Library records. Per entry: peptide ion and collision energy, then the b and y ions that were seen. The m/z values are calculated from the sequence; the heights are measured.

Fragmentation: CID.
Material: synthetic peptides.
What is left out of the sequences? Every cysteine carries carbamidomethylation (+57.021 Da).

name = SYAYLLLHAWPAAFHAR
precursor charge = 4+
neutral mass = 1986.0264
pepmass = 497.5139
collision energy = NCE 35
|| Product m/z || RA || assignment ||
|| 251.103 || 60 || b2 ||
|| 322.140 || 20 || b3 ||
|| 385.209 || 30 || y7^2 ||
|| 463.923 || 20 || y12^3 ||
|| 555.972 || 170 || y14^3 ||
|| 579.651 || 999 || y15^3 ||
|| 634.005 || 20 || y16^3 ||
|| 751.923 || 10 || y13^2 ||

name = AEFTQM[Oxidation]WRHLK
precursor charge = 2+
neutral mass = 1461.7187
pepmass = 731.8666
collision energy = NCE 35
|| Product m/z || RA || assignment ||
|| 260.197 || 100 || y2 ||
|| 348.155 || 33 || b3 ||
|| 397.256 || 166 || y3 ||
|| 449.203 || 50 || b4 ||
|| 507.769 || 17 || y7^2 ||
|| 533.742 || 17 || b8^2 ||
|| 553.357 || 283 || y4 ||
|| 558.293 || 216 || y8^2 ||
|| 577.262 || 67 || b5 ||
|| 602.272 || 999 || b9^2 ||
|| 631.827 || 949 || y9^2 ||
|| 658.814 || 782 || b10^2 ||
|| 696.348 || 150 || y10^2 ||
|| 724.297 || 83 || b6 ||
|| 739.436 || 183 || y5 ||
|| 886.472 || 166 || y6 ||
|| 910.376 || 33 || b7 ||
|| 1014.530 || 100 || y7 ||
|| 1066.477 || 350 || b8 ||
|| 1115.578 || 67 || y8 ||
|| 1203.536 || 300 || b9 ||
|| 1262.646 || 33 || y9 ||
|| 1316.620 || 67 || b10 ||

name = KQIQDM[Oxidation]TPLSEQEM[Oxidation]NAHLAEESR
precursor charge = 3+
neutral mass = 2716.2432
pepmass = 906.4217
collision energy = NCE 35
|| Product m/z || RA || assignment ||
|| 262.151 || 182 || y2 ||
|| 391.194 || 273 || y3 ||
|| 421.212 || 91 || y7^2 ||
|| 520.236 || 273 || y4 ||
|| 587.269 || 182 || y10^2 ||
|| 591.273 || 909 || y5 ||
|| 613.330 || 454 || b5 ||
|| 704.357 || 727 || y6 ||
|| 715.820 || 182 || y12^2 ||
|| 772.867 || 91 || b13^2 ||
|| 780.341 || 91 || y13^2 ||
|| 823.857 || 454 || y14^2 ||
|| 841.416 || 999 || y7 ||
|| 861.413 || 363 || b7 ||
|| 880.399 || 817 || y15^2 ||
|| 912.453 || 182 || y8 ||
|| 928.926 || 909 || y16^2 ||
|| 938.924 || 91 || b16^2 ||
|| 979.450 || 363 || y17^2 ||
|| 1007.454 || 454 || b17^2 ||
|| 1026.496 || 273 || y9 ||
|| 1052.967 || 909 || y18^2 ||
|| 1063.996 || 454 || b18^2 ||
|| 1071.550 || 182 || b9 ||
|| 1099.514 || 363 || b19^2 ||
|| 1110.481 || 545 || y19^2 ||
|| 1158.582 || 91 || b10 ||
|| 1164.036 || 454 || b20^2 ||
|| 1173.532 || 182 || y10 ||
|| 1174.510 || 273 || y20^2 ||
|| 1228.557 || 727 || b21^2 ||
|| 1231.052 || 727 || y21^2 ||
|| 1287.625 || 182 || b11 ||
|| 1295.081 || 91 || y22^2 ||
|| 1302.574 || 182 || y11 ||

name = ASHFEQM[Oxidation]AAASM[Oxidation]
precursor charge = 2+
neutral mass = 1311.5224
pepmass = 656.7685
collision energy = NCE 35
|| Product m/z || RA || assignment ||
|| 253.085 || 330 || y2 ||
|| 296.135 || 20 || b3 ||
|| 324.122 || 230 || y3 ||
|| 395.159 || 100 || y4 ||
|| 443.204 || 40 || b4 ||
|| 459.692 || 20 || b8^2 ||
|| 466.197 || 70 || y5 ||
|| 495.211 || 70 || b9^2 ||
|| 530.729 || 90 || b10^2 ||
|| 572.246 || 110 || b5 ||
|| 574.245 || 180 || b11^2 ||
|| 577.734 || 40 || y10^2 ||
|| 613.232 || 100 || y6 ||
|| 621.250 || 40 || y11^2 ||
|| 700.305 || 70 || b6 ||
|| 741.291 || 60 || y7 ||
|| 847.340 || 110 || b7 ||
|| 870.333 || 10 || y8 ||
|| 918.377 || 250 || b8 ||
|| 989.415 || 719 || b9 ||
|| 1017.402 || 20 || y9 ||
|| 1060.452 || 999 || b10 ||
|| 1147.484 || 350 || b11 ||

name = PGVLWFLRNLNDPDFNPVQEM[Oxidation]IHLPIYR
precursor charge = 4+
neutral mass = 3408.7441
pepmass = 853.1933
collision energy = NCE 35
|| Product m/z || RA || assignment ||
|| 254.150 || 40 || b3 ||
|| 367.234 || 60 || b4 ||
|| 456.277 || 10 || y7^2 ||
|| 485.287 || 30 || b8^2 ||
|| 504.606 || 10 || y12^3 ||
|| 529.794 || 20 || y8^2 ||
|| 542.309 || 70 || b9^2 ||
|| 548.319 || 220 || y4 ||
|| 553.313 || 60 || b5 ||
|| 594.316 || 10 || y9^2 ||
|| 598.851 || 70 || b10^2 ||
|| 655.872 || 50 || b11^2 ||
|| 658.345 || 30 || y10^2 ||
|| 661.403 || 80 || y5 ||
|| 662.336 || 290 || y16^3 ||
|| 700.382 || 60 || b6 ||
|| 707.879 || 30 || y11^2 ||
|| 713.385 || 659 || b12^2 ||
|| 738.693 || 10 || y18^3 ||
|| 756.406 || 290 || y12^2 ||
|| 761.912 || 20 || b13^2 ||
|| 798.462 || 80 || y6 ||
|| 813.466 || 160 || b7 ||
|| 814.402 || 80 || y20^3 ||
|| 819.425 || 90 || b14^2 ||
|| 866.436 || 20 || y21^3 ||
|| 886.961 || 190 || y14^2 ||
|| 892.960 || 30 || b15^2 ||
|| 904.130 || 40 || y22^3 ||
|| 911.546 || 40 || y7 ||
|| 917.123 || 50 || b23^3 ||
|| 944.475 || 80 || y15^2 ||
|| 949.981 || 130 || b16^2 ||
|| 953.153 || 509 || y23^3 ||
|| 954.818 || 60 || b24^3 ||
|| 969.567 || 40 || b8 ||
|| 987.169 || 10 || b25^3 ||
|| 993.001 || 999 || y16^2 ||
|| 998.507 || 30 || b17^2 ||
|| 1015.180 || 689 || y24^3 ||
|| 1024.864 || 10 || b26^3 ||
|| 1048.042 || 40 || b18^2 ||
|| 1050.515 || 160 || y17^2 ||
|| 1052.874 || 310 || y25^3 ||
|| 1058.582 || 50 || y8 ||
|| 1079.218 || 20 || b27^3 ||
|| 1083.610 || 40 || b9 ||
|| 1085.897 || 60 || y26^3 ||
|| 1104.904 || 60 || y27^3 ||
|| 1107.536 || 130 || y18^2 ||
|| 1164.078 || 20 || y19^2 ||
|| 1187.624 || 20 || y9 ||
|| 1196.694 || 30 || b10 ||
|| 1221.099 || 20 || y20^2 ||
|| 1250.110 || 30 || b21^2 ||
|| 1306.652 || 10 || b22^2 ||
|| 1310.737 || 30 || b11 ||
|| 1315.683 || 30 || y10 ||
|| 1425.764 || 80 || b12 ||
|| 1511.804 || 10 || y12 ||

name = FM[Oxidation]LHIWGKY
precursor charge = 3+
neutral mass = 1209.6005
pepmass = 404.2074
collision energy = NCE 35
|| Product m/z || RA || assignment ||
|| 182.081 || 140 || y1 ||
|| 273.131 || 130 || b4^2 ||
|| 277.142 || 30 || y4^2 ||
|| 295.111 || 190 || b2 ||
|| 310.176 || 50 || y2 ||
|| 329.673 || 130 || b5^2 ||
|| 333.684 || 549 || y5^2 ||
|| 367.198 || 280 || y3 ||
|| 408.195 || 20 || b3 ||
|| 422.712 || 60 || b6^2 ||
|| 451.223 || 40 || b7^2 ||
|| 458.756 || 999 || y7^2 ||
|| 515.271 || 140 || b8^2 ||
|| 532.273 || 599 || y8^2 ||
|| 545.254 || 669 || b4 ||
|| 553.277 || 609 || y4 ||
|| 658.338 || 60 || b5 ||
|| 666.361 || 170 || y5 ||
|| 844.417 || 30 || b6 ||
|| 901.439 || 30 || b7 ||

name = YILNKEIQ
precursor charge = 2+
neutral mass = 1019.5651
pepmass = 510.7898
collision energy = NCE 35
|| Product m/z || RA || assignment ||
|| 147.076 || 30 || y1 ||
|| 260.160 || 20 || y2 ||
|| 277.155 || 340 || b2 ||
|| 372.716 || 20 || y6^2 ||
|| 389.203 || 20 || y3 ||
|| 390.239 || 60 || b3 ||
|| 429.258 || 50 || y7^2 ||
|| 437.755 || 20 || b7^2 ||
|| 517.298 || 20 || y4 ||
|| 631.341 || 190 || y5 ||
|| 632.377 || 60 || b5 ||
|| 744.425 || 999 || y6 ||
|| 761.419 || 50 || b6 ||
|| 857.509 || 60 || y7 ||
|| 874.503 || 270 || b7 ||

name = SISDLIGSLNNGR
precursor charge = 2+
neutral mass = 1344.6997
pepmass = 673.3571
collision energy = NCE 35
|| Product m/z || RA || assignment ||
|| 232.140 || 20 || y2 ||
|| 346.183 || 50 || y3 ||
|| 403.182 || 30 || b4 ||
|| 460.226 || 280 || y4 ||
|| 516.266 || 130 || b5 ||
|| 573.310 || 290 || y5 ||
|| 629.350 || 310 || b6 ||
|| 629.841 || 70 || y12^2 ||
|| 660.342 || 210 || y6 ||
|| 686.372 || 60 || b7 ||
|| 717.364 || 999 || y7 ||
|| 773.404 || 60 || b8 ||
|| 830.448 || 300 || y8 ||
|| 886.488 || 80 || b9 ||
|| 943.532 || 30 || y9 ||
|| 1000.531 || 30 || b10 ||
|| 1058.559 || 30 || y10 ||
|| 1114.574 || 30 || b11 ||
|| 1145.591 || 60 || y11 ||
|| 1171.595 || 10 || b12 ||

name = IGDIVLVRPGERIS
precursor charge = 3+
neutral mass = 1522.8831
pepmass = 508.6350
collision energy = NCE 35
|| Product m/z || RA || assignment ||
|| 171.113 || 30 || b2 ||
|| 286.140 || 100 || b3 ||
|| 329.680 || 10 || y6^2 ||
|| 399.224 || 80 || b4 ||
|| 407.730 || 90 || y7^2 ||
|| 433.777 || 120 || b8^2 ||
|| 457.264 || 220 || y8^2 ||
|| 482.303 || 10 || b9^2 ||
|| 498.292 || 70 || b5 ||
|| 513.806 || 160 || y9^2 ||
|| 563.341 || 999 || y10^2 ||
|| 611.376 || 40 || b6 ||
|| 619.883 || 140 || y11^2 ||
|| 653.385 || 10 || b12^2 ||
|| 658.352 || 130 || y6 ||
|| 677.396 || 300 || y12^2 ||
|| 705.907 || 769 || y13^2 ||
|| 710.445 || 20 || b7 ||
|| 814.453 || 20 || y7 ||

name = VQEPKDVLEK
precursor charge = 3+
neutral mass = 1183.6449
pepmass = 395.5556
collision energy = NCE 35
|| Product m/z || RA || assignment ||
|| 147.113 || 50 || y1 ||
|| 228.134 || 190 || b2 ||
|| 276.155 || 10 || y2 ||
|| 291.666 || 30 || b5^2 ||
|| 349.179 || 30 || b6^2 ||
|| 357.177 || 230 || b3 ||
|| 366.219 || 20 || y6^2 ||
|| 389.239 || 60 || y3 ||
|| 414.745 || 999 || y7^2 ||
|| 479.266 || 140 || y8^2 ||
|| 488.308 || 50 || y4 ||
|| 519.777 || 90 || b9^2 ||
|| 543.295 || 649 || y9^2 ||
|| 603.335 || 70 || y5 ||
|| 828.483 || 20 || y7 ||

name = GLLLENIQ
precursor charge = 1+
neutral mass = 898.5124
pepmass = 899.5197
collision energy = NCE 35
|| Product m/z || RA || assignment ||
|| 374.203 || 26 || y3 ||
|| 397.281 || 38 || b4 ||
|| 503.246 || 51 || y4 ||
|| 526.324 || 51 || b5 ||
|| 616.330 || 77 || y5 ||
|| 640.366 || 141 || b6 ||
|| 729.414 || 64 || y6 ||
|| 753.451 || 999 || b7 ||